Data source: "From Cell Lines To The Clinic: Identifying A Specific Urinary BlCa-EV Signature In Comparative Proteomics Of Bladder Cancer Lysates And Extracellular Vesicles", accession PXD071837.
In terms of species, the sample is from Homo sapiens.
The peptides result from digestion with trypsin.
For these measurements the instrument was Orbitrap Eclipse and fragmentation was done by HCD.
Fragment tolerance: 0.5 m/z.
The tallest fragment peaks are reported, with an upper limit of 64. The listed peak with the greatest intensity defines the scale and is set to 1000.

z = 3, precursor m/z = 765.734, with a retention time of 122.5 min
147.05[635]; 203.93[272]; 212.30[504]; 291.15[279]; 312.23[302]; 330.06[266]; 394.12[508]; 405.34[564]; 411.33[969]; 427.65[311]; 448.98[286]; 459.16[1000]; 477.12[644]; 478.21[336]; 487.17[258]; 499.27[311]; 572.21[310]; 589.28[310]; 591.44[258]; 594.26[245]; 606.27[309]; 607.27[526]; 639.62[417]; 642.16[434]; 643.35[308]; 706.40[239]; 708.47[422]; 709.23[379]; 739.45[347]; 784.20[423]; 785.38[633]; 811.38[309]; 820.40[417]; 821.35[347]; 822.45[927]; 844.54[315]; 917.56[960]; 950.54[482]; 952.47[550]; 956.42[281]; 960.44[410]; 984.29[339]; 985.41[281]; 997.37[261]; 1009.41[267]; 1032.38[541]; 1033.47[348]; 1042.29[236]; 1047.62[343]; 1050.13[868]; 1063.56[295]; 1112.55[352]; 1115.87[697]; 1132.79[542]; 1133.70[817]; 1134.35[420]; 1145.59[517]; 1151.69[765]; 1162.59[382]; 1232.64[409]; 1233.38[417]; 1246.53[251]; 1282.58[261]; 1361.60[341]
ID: LHTLENLLESIDPTLESWGK
P(correct): 0.99
Chemical formula: C103H163N25O34 | Theoretical neutral mass: 2294.1794 Da | Explained intensity: 23% | Backbone bonds with an ion: 12 of 19 | From protein: Zinc finger FYVE domain-containing protein 26 (ZFYVE26, Q68DK2) | Organism: Homo sapiens | Neutral mass: 2294.180 Da
Fragment ions:
147.05 y1
203.93 y2
477.12 y4
594.26 b5
606.27 y5
708.47 b6
820.40 y7
917.56 y8
1032.38 y9
1033.47 y9 isotope
1063.56 b9
1145.59 y10
1232.64 y11
1361.60 y12